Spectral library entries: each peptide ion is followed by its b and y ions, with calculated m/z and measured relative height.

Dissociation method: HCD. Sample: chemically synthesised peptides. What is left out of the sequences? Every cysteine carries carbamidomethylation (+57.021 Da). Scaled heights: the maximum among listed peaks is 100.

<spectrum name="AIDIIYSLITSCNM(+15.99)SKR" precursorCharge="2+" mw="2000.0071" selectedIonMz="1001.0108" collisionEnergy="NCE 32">
<mzs>175.119 185.128 300.155 303.214 390.246 413.239 526.324 651.324 689.387 738.353 776.419 794.895 811.355 851.437 889.503 898.387 965.492 999.435 1112.519 1225.603 1312.635 1475.698 1588.782</mzs>
<intensities>21.0 13.0 100.0 3.0 7.0 82.0 22.0 3.0 5.0 8.0 10.0 5.0 5.0 2.0 3.0 19.0 2.0 46.0 31.0 18.0 34.0 38.0 10.0</intensities>
<ann>"y1" "b2" "b3" "y2" "y3" "b4" "b5" "y5" "b6" "y12^2" "b7" "y13^2" "y6" "y14^2" "b8" "y7" "y16^2" "y8" "y9" "y10" "y11" "y12" "y13"</ann>
</spectrum>

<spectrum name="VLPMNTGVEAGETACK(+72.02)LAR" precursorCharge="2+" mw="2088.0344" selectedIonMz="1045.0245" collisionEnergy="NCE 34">
<mzs>175.119 213.160 246.156 359.240 1077.536 1433.705</mzs>
<intensities>100.0 14.1 14.7 18.3 17.4 34.4</intensities>
<ann>"y1" "b2" "y2" "y3" "y9" "y13"</ann>
</spectrum>

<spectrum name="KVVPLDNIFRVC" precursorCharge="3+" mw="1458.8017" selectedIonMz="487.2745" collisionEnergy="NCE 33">
<mzs>179.048 228.171 278.117 327.239 424.292 434.218 537.376 581.286 652.403 694.370 766.446 808.413 923.440</mzs>
<intensities>13.0 2.0 6.0 31.0 13.0 23.0 8.0 100.0 12.0 11.0 16.0 7.0 4.0</intensities>
<ann>"y1" "b2" "y2" "b3" "b4" "y3" "b5" "y4" "b6" "y5" "b7" "y6" "y7"</ann>
</spectrum>

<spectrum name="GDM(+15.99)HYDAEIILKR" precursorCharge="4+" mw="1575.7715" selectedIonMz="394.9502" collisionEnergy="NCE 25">
<mzs>173.056 175.119 208.653 229.079 265.195 281.520 303.214 321.737 368.124 374.217 386.258 403.642 416.298 419.903 421.777 457.150 468.164 468.915 479.290 507.257 529.382 560.822 629.351 642.466 771.509 806.277 842.546 935.320 1048.404</mzs>
<intensities>22.0 17.0 7.0 5.0 18.0 2.0 27.0 42.0 5.0 8.0 22.0 2.0 92.0 35.0 47.0 6.0 2.0 100.0 41.0 60.0 67.0 30.0 23.0 25.0 7.0 5.0 2.0 19.0 2.0</intensities>
<ann>"b2" "y1" "y3^2" "b4^2" "y4^2" "y7^3" "y2" "y5^2" "b6^2" "y9^3" "y6^2" "b7^2" "y3" "y10^3" "y7^2" "b4" "b8^2" "y11^3" "y8^2" "y12^3" "y4" "y9^2" "y10^2" "y5" "y6" "b7" "y7" "b8" "b9"</ann>
</spectrum>

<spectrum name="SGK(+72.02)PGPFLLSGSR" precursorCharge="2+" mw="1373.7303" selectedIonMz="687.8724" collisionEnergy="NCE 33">
<mzs>145.061 175.119 262.151 319.172 345.177 406.204 438.751 467.261 499.251 515.788 519.289 557.301 615.846 632.373 779.441 856.456 876.494 933.515 1030.568</mzs>
<intensities>1.5 5.6 0.4 2.0 39.0 5.6 8.5 1.3 0.7 16.2 6.6 1.8 2.9 6.0 2.8 0.4 9.4 12.1 100.0</intensities>
<ann>"b2" "y1" "y2" "y3" "b3" "y4" "y8^2" "y9^2" "b5" "y10^2" "y5" "b11^2" "y11^2" "y6" "y7" "b8" "y8" "y9" "y10"</ann>
</spectrum>

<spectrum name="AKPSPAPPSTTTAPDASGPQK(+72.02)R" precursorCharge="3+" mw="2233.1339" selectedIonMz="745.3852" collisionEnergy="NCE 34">
<mzs>175.119 200.139 297.192 300.677 325.187 329.188 372.704 375.235 384.224 417.229 481.277 503.294 514.262 549.781 552.314 568.801 600.346 649.367 657.368 744.400 745.878 815.437 833.452 841.921 930.460 930.464 934.499 1027.517 1035.547 1098.554 1136.595 1199.601 1207.632 1300.649</mzs>
<intensities>11.3 9.4 1.3 4.2 3.4 6.1 2.6 2.7 1.4 1.1 4.5 2.4 21.9 3.7 5.5 2.4 13.6 1.9 23.1 27.0 6.1 38.8 3.8 6.2 24.0 24.0 4.4 100.0 3.9 8.3 4.2 4.8 18.4 1.4</intensities>
<ann>"y1" "b2" "b3" "y4^2" "b7^2" "y5^2" "y6^2" "y2" "b4" "b9^2" "b5" "y3" "y9^2" "y10^2" "b6" "b12^2" "y4" "b7" "y5" "y6" "b16^2" "y7" "b9" "y16^2" "b20^2" "y8" "b10" "y9" "b11" "y10" "b12" "y11" "b13" "y12"</ann>
</spectrum>

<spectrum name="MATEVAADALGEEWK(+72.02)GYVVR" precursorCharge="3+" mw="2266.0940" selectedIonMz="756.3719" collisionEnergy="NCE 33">
<mzs>175.119 203.085 274.187 304.133 373.256 433.175 490.272 532.244 536.319 593.341 603.281 789.345 793.457 860.382 979.536 1068.534 1108.579 1237.621 1294.643</mzs>
<intensities>43.0 6.1 14.1 5.7 16.1 7.7 11.5 8.8 14.4 100.0 10.3 12.7 49.1 7.4 37.6 6.3 31.2 12.6 36.9</intensities>
<ann>"y1" "b2" "y2" "b3" "y3" "b4" "y7^2" "b5" "y4" "y5" "b6" "b8" "y6" "b9" "y7" "y19^2" "y8" "y9" "y10"</ann>
</spectrum>

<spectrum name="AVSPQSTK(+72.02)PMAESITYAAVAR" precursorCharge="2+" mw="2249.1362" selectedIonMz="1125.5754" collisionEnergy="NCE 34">
<mzs>171.113 175.119 246.156 258.145 345.224 355.198 416.262 483.256 487.299 570.288 650.362 671.336 690.353 751.410 790.411 864.494 871.452 951.526 997.007 1080.568 1151.605 1282.646 1379.699 1579.815 1680.863 1767.895</mzs>
<intensities>2.5 8.2 2.7 1.6 2.7 1.0 2.7 1.7 2.3 1.7 3.3 1.3 1.4 4.7 0.9 2.0 3.1 8.5 2.3 6.7 7.3 4.8 100.0 13.1 7.2 9.2</intensities>
<ann>"b2" "y1" "y2" "b3" "y3" "b4" "y4" "b5" "y5" "b6" "y6" "b7" "y13^2" "y7" "y14^2" "y8" "b8" "y9" "y18^2" "y10" "y11" "y12" "y13" "y14" "y15" "y16"</ann>
</spectrum>

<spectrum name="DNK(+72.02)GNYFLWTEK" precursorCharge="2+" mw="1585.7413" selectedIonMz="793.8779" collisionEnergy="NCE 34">
<mzs>147.113 230.077 276.155 377.203 430.193 563.282 676.366 823.435 986.498 1157.563</mzs>
<intensities>100.0 25.1 41.9 66.9 46.1 73.9 31.3 26.9 20.7 62.4</intensities>
<ann>"y1" "b2" "y2" "y3" "b3" "y4" "y5" "y6" "y7" "y9"</ann>
</spectrum>

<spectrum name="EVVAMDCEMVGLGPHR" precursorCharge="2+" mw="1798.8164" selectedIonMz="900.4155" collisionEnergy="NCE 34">
<mzs>175.119 229.118 312.178 328.187 399.224 409.231 466.252 579.336 636.358 735.426 866.466 995.509 1155.540 1270.567</mzs>
<intensities>75.5 100.0 8.1 48.8 21.2 20.6 44.0 10.4 67.1 25.1 27.5 16.3 22.9 20.6</intensities>
<ann>"y1" "b2" "y2" "b3" "b4" "y3" "y4" "y5" "y6" "y7" "y8" "y9" "y10" "y11"</ann>
</spectrum>

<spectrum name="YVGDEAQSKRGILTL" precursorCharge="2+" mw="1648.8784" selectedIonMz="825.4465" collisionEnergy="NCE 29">
<mzs>132.102 233.150 263.139 320.160 346.234 435.187 508.317 543.835 564.230 567.781 596.291 608.356 635.267 652.833 665.870 672.440 694.381 709.375 743.915 759.899 763.326 800.535 850.358 887.567 978.453 1015.626 1086.663 1134.554 1191.575 1215.706 1304.659 1330.733 1387.754 1417.743 1486.822</mzs>
<intensities>2.0 19.0 48.0 9.0 5.0 17.0 2.0 9.0 9.0 3.0 3.0 41.0 6.0 25.0 12.0 18.0 100.0 37.0 37.0 27.0 5.0 12.0 2.0 35.0 2.0 25.0 30.0 6.0 2.0 18.0 7.0 6.0 65.0 5.0 3.0</intensities>
<ann>"y1" "y2" "b2" "b3" "y3" "b4" "y9^2" "y10^2" "b5" "b10^2" "b11^2" "y11^2" "b6" "b12^2" "y12^2" "y6" "y13^2" "b13^2" "y14^2" "b14^2" "b7" "y7" "b8" "y8" "b9" "y9" "y10" "b10" "b11" "y11" "b12" "y12" "y13" "b13" "y14"</ann>
</spectrum>

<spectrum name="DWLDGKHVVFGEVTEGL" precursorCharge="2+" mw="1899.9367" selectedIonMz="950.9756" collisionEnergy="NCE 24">
<mzs>302.114 415.198 419.214 518.282 692.338 704.346 741.872 792.396 800.422 851.415 852.400 856.918 885.428 893.462 950.483 951.468 1050.537 1197.605 1383.669</mzs>
<intensities>5.0 1.0 3.0 2.0 3.0 2.0 3.0 5.0 1.0 3.0 1.0 9.0 6.0 3.0 78.0 100.0 5.0 2.0 2.0</intensities>
<ann>"b2" "b3" "y4" "y5" "b12^2" "y7" "b13^2" "b14^2" "y15^2" "y8" "b7" "b15^2" "b16^2" "y16^2" "y9" "b8" "b9" "b10" "b12"</ann>
</spectrum>

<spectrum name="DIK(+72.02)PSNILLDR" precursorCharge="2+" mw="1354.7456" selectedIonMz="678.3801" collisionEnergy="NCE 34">
<mzs>175.119 229.118 290.146 403.230 429.234 464.267 516.314 564.325 743.441 830.473 927.526 1127.642</mzs>
<intensities>18.1 5.4 1.2 4.0 10.2 3.6 4.0 10.3 3.5 7.6 100.0 11.2</intensities>
<ann>"y1" "b2" "y2" "y3" "b3" "y8^2" "y4" "y9^2" "y6" "y7" "y8" "y9"</ann>
</spectrum>